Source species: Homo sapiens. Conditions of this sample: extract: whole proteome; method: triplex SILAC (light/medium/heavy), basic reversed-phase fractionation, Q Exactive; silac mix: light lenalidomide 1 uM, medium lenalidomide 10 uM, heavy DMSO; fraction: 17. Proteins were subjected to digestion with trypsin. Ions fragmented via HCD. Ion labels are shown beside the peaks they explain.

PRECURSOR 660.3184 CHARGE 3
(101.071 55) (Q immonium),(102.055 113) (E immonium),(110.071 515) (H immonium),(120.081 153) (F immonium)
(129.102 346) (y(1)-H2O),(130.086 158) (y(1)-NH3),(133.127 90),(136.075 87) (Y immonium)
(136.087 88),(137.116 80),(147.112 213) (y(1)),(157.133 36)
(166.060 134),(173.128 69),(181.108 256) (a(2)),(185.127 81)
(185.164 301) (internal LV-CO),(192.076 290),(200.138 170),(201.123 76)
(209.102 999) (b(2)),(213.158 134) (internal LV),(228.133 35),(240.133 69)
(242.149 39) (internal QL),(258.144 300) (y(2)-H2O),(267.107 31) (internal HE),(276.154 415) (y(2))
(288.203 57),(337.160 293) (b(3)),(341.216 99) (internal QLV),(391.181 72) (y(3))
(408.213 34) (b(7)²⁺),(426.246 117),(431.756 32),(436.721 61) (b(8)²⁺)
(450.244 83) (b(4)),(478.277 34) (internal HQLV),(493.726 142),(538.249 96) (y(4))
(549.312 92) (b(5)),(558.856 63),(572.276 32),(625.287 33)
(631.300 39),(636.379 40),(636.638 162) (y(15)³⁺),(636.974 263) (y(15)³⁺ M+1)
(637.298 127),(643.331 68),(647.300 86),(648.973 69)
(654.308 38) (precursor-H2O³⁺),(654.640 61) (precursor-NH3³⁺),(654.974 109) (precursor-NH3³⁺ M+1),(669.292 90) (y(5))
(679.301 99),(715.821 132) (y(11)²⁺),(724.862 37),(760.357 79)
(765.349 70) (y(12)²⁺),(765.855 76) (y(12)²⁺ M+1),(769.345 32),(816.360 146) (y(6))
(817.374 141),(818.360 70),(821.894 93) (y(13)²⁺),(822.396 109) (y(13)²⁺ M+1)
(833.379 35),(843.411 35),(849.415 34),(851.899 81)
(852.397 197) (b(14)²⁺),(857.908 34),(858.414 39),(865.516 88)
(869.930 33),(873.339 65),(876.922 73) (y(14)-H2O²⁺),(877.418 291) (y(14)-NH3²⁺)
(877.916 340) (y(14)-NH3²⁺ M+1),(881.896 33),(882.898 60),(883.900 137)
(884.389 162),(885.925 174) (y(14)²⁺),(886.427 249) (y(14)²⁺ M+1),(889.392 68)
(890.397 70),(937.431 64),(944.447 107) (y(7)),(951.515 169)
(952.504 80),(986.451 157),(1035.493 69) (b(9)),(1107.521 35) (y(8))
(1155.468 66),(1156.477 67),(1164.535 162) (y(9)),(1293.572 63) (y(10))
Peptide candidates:
#1 AHQLVHEGYKFMFDEK, confident
Mods: none
Calculated monoisotopic mass: 1977.9407 Da
Bonds covered: 15 of 15
Neutral mass: 1977.933 Da
Stretches of unproven order: none